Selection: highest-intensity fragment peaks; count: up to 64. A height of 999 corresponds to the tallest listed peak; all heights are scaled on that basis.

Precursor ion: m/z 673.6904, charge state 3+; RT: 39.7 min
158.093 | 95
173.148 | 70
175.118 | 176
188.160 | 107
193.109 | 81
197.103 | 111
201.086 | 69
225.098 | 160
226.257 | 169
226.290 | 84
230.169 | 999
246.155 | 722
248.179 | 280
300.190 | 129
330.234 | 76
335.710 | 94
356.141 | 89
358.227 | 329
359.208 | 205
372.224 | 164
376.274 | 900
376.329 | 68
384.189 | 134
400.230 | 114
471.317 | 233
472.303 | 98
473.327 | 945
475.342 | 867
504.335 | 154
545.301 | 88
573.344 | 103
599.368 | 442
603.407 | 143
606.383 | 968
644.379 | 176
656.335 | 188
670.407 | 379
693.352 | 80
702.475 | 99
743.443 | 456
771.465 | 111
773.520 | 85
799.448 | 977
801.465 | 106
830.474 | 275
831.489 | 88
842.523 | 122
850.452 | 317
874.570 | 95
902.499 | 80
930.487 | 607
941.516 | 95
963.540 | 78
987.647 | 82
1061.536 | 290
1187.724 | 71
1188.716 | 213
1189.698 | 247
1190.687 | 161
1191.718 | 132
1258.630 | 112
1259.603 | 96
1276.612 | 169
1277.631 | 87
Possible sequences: {"[TMT6plex]-QLQAEMMQSHMVK[TMT6plex]": "high, 99%"}
Modified residues: a TMT 6/10/11-plex tag on the N-terminus and a TMT 6/10/11-plex tag on K13; Molecular formula: C80[13C]8H149N21[15N]2O24S3; Precursor mass error: -1.2 ppm; Intensity explained: 54%; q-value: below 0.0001; Protein: von Willebrand factor A domain-containing protein 8 (VWA8, A3KMH1); Protein positions: 429-441; Taxon: Homo sapiens; Precursor neutral mass: 2018.049 Da; Residues whose order the peaks leave open: L2-Q3
Explained peaks: {"197.103": "internal-SH-28", "201.086": "internal-AE", "225.098": "internal-SH", "230.169": "tag ion", "330.234": "a1", "358.227": "b1", "372.224": "y4(2+)", "376.274": "y1", "475.342": "y2", "599.368": "b3", "606.383": "y3", "670.407": "b4", "743.443": "y4", "799.448": "b5", "830.474": "y5", "902.499": "a6", "930.487": "b6", "1061.536": "b7", "1259.603": "b9-17", "1276.612": "b9"}

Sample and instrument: This one is from Homo sapiens. Experimental condition: strain: SaOS-2; material: osteosarcoma cells; tmt mix: MST4 overexpression and empty vector control, three replicates each. The protein sample was treated with trypsin for digestion. Fragmentation by HCD; spectra measured on Orbitrap Fusion.